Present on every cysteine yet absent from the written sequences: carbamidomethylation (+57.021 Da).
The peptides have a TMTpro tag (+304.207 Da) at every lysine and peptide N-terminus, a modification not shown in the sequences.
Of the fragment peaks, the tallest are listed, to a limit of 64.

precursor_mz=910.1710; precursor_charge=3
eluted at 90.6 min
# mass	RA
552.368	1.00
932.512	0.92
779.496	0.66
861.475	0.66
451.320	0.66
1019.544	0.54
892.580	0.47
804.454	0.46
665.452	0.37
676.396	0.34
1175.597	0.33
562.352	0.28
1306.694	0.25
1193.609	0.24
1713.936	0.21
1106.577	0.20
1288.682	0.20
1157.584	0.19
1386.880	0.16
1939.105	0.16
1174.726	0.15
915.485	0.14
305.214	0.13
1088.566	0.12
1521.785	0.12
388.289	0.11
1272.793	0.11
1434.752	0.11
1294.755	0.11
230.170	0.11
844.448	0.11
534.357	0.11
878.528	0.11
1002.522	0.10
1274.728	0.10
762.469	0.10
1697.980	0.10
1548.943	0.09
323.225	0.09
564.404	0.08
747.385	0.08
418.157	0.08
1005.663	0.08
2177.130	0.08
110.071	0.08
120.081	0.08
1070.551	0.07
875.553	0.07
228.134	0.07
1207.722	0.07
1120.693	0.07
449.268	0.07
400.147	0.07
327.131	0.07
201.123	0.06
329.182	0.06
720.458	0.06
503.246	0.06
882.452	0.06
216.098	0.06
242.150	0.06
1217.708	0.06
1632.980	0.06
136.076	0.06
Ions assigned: int(SL) = 201.123, int(QS) = 216.098, int(LN) = 228.134, int(LQ) = 242.150, intact tag = 305.214, int(SLQ) = 329.182, int(QSSD) = 418.157, b2 = 449.268, y1 = 451.320, a3 = 534.357, y2 = 552.368, b3 = 562.352, y3 = 665.452, b4 = 676.396, y4-NH3 = 762.469, y4 = 779.496, b5 = 804.454, b6-NH3 = 844.448, b6 = 861.475, y5-NH3 = 875.553, y5 = 892.580, b7-NH3 = 915.485, b7 = 932.512, b8-NH3 = 1002.522, y6 = 1005.663, b8 = 1019.544, b9-H2O = 1088.566, b9 = 1106.577, y7 = 1120.693, b10-H2O = 1175.597, b10 = 1193.609, y8 = 1207.722, b11-H2O = 1288.682, y9 = 1294.755, b11 = 1306.694, b12 = 1434.752, b13 = 1521.785, b19 = 2177.130
First choice: SGLNQGASSSLQSSDILNLTK (prob. 99%)
Calculated mass: 2727.4900 Da
Error: +0.4 ppm
Share of listed intensity explained: 79%
Bond coverage: 19 of 20
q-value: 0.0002
Order taken from the database: S1-G2

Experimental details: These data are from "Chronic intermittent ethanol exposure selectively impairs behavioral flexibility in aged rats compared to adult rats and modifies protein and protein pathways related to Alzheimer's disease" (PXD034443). Species: Rattus norvegicus. The sample: material: hippocampus; time: young adult (8 weeks old at start); tmt mix: ethanol gavage and water gavage rats; fraction: 7. The proteins underwent trypsin digestion. The instrument was Q Exactive HF.